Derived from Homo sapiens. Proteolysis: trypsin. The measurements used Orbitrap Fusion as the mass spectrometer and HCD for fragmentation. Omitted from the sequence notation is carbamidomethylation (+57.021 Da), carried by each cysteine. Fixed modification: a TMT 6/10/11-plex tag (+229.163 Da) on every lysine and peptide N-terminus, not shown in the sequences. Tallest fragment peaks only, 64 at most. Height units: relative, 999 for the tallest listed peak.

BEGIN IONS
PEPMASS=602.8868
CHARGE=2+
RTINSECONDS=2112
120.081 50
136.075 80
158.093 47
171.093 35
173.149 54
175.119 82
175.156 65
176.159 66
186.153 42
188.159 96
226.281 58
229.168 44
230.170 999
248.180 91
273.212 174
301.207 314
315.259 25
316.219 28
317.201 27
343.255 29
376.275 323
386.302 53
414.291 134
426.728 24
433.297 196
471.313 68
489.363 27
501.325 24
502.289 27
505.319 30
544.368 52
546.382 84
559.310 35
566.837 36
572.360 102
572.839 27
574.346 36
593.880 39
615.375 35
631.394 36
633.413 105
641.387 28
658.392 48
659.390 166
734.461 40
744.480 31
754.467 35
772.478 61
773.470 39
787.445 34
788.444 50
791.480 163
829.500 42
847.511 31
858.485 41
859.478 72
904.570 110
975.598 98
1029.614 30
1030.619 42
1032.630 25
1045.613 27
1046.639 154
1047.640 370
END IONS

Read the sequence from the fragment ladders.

Precursor record: m/z 602.8868 | charge 2+ | neutral mass 1203.759 Da.

We read the y series from the C-terminus, starting from water plus a proton (19.018):
y1 376.275: +357.257 = K(+229.16)
y2 433.297: +57.022 = G
y3 546.382: +113.085 = L/I
y4 633.413: +87.031 = S
y5 734.461: +101.048 = T
y6 791.480: +57.019 = G
y7 904.570: +113.090 = L/I
Beyond the last y ion, up to the whole peptide (MH+): 300.20 = A with the terminal +229.16

b series from the N-terminal end, starting value H+ (1.007):
b1 301.207: +300.200 = A with the terminal +229.16
b2 414.291: +113.084 = L/I
b3 471.313: +57.022 = G
b4 572.360: +101.047 = T
b5 659.390: +87.030 = S
b6 772.478: +113.088 = L/I
b7 829.500: +57.022 = G
End of the b ladder to MH+ - H2O: 357.26 = K(+229.16)

Peptide matched to the spectrum: ALGTSIGK, computed mass 1203.759 Da. The masses do not tell L from I, so that choice is not read from the ladders.

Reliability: almost certain, 99%
Peak labels: intact tag 230.170; y1 376.275; b1 301.207; y2 433.297; a1 273.212; b5 659.390; y6 791.480; b2 414.291; y7 904.570; y4 633.413; b4 572.360; y3 546.382; b3 471.313; b6 772.478; a4 544.368; b7 829.500; y5 734.461; prec-H2O++ 593.880; y6-H2O 773.470; a5 631.394; b6-H2O 754.467; a6 744.480; b5-H2O 641.387